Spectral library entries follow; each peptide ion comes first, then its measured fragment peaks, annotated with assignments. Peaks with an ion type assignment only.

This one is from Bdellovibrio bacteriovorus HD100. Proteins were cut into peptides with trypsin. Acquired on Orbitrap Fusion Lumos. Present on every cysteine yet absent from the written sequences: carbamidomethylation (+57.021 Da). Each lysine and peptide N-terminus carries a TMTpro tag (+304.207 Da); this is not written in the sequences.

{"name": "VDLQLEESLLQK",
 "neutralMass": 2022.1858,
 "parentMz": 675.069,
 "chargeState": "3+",
 "ions": [[215.139, 2, "int LE-CO"], [241.082, 3, "int EE-H2O"], [242.149, 4, "int LQ"], [243.133, 12, "int LE"], [259.092, 6, "int EE"], [281.679, 5, "y2-NH3++"], [305.214, 7, "whole tag"], [328.113, 9, "int EES-H2O"], [346.124, 3, "int EES"], [372.175, 4, "int LEE"], [404.283, 6, "b1+"], [451.320, 60, "y1+"], [519.310, 29, "b2+"], [561.368, 8, "y2-H2O+"], [562.352, 26, "y2-NH3+"], [579.378, 52, "y2+"], [632.394, 28, "b3+"], [692.463, 34, "y3+"], [732.456, 4, "a4+"], [760.452, 100, "b4+"], [788.520, 1, "y4-NH3+"], [805.543, 6, "y4+"], [845.543, 3, "a5+"], [856.513, 3, "b5-NH3+"], [873.536, 34, "b5+"], [892.576, 4, "y5+"], [1002.578, 13, "b6+"], [1021.620, 3, "y6+"], [1131.622, 4, "b7+"], [1200.642, 17, "b8-H2O+"], [1218.651, 5, "b8+"], [1313.730, 2, "b9-H2O+"]]}
Estimated probability: 99%

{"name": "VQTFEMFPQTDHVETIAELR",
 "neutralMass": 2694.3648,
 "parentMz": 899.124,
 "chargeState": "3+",
 "ions": [[120.081, 52, "imm F"], [226.118, 20, "int PQ"], [277.118, 13, "int FE"], [288.202, 37, "y2+"], [305.214, 25, "whole tag"], [404.284, 37, "b1+"], [532.342, 33, "b2+"], [615.379, 14, "b3-H2O+"], [633.388, 47, "b3+"], [702.413, 30, "y6+"], [754.887, 55, "y13++"], [780.461, 27, "b4+"], [831.449, 57, "y7+"], [909.499, 100, "b5+"], [930.516, 22, "y8+"], [1040.534, 64, "b6+"], [1067.584, 46, "y9+"], [1182.606, 28, "y10+"], [1187.607, 30, "b7+"], [1283.663, 19, "y11+"], [1508.772, 65, "y13+"], [1637.817, 14, "y14-H2O+"], [1638.802, 17, "y14-NH3+"], [1655.842, 19, "y14+"]]}
Estimated probability: 99%

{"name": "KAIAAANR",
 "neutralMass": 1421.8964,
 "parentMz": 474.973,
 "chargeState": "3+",
 "ions": [[272.135, 30, "y2-NH3+"], [289.162, 14, "y2+"], [305.215, 24, "whole tag"], [360.199, 14, "y3+"], [369.263, 33, "b1++"], [404.780, 55, "b2++"], [431.236, 13, "y4+"], [461.323, 57, "b3++"], [468.970, 14, "prec-H2O+++"], [496.842, 100, "b4++"], [502.272, 58, "y5+"], [532.359, 96, "b5++"], [567.878, 58, "b6++"], [686.394, 85, "y7+"]]}
Estimated probability: 99%

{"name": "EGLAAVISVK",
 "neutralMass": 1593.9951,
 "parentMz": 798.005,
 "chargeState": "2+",
 "ions": [[242.150, 5, "int GLA"], [305.215, 24, "whole tag"], [313.187, 5, "int GLAA"], [406.263, 13, "a1+"], [434.257, 53, "b1+"], [451.321, 85, "y1+"], [491.280, 26, "b2+"], [550.388, 32, "y2+"], [576.368, 23, "a3+"], [604.362, 54, "b3+"], [637.421, 80, "y3+"], [647.406, 7, "a4+"], [675.400, 70, "b4+"], [718.443, 6, "a5+"], [746.437, 100, "b5+"], [750.504, 51, "y4+"], [789.002, 5, "prec-H2O++"], [789.497, 13, "prec-NH3++"], [817.508, 5, "a6+"], [845.505, 82, "b6+"], [849.575, 24, "y5+"], [920.612, 21, "y6+"], [921.611, 23, "y6+ M+1"], [958.590, 48, "b7+"], [959.593, 53, "b7+ M+1"], [991.648, 19, "y7+"], [1027.614, 9, "b8-H2O+"], [1045.625, 13, "b8+"], [1126.680, 14, "b9-H2O+"], [1161.755, 11, "y9+"]]}
Estimated probability: 99%